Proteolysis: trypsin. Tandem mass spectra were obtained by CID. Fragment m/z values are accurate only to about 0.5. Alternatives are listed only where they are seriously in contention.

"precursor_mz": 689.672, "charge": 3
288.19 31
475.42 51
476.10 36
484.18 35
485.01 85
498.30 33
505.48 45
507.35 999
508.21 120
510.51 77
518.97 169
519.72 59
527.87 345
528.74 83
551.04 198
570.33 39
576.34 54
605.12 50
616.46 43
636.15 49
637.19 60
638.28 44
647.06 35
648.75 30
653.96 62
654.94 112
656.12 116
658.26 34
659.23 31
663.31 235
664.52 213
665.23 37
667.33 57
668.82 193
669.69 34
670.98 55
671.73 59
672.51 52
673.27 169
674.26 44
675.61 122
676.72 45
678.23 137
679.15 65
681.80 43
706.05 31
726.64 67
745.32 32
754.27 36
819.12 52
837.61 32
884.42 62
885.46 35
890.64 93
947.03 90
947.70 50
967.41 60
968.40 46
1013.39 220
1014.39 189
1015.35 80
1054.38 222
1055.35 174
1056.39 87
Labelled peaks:
* 288.19 = y(2) +IR
* 673.27 = y(6)
* 1013.39 = y(10)
* 507.35 = y(10)(2+)
* 551.04 = y(11)(2+) +S
* 570.33 = b(4)
* 967.41 = b(8)
* 1054.38 = b(9) +S
* 527.87 = b(9)(2+)
* 576.34 = b(10)(2+) +P
* 890.64 = b(17)(2+)
* 947.03 = b(18)(2+) +I
* 656.12 = y(6)-NH3
* 667.33 = b(5)-H2O
* 518.97 = b(9)-H2O(2+)
* 674.26 = y(6) iso1
* 968.40 = b(8) iso1
* 1055.35 = b(9) iso1
Rank 1: [Carbamidomethyl]-GWLRDPNASPGDAGEQAIR
How sure: likely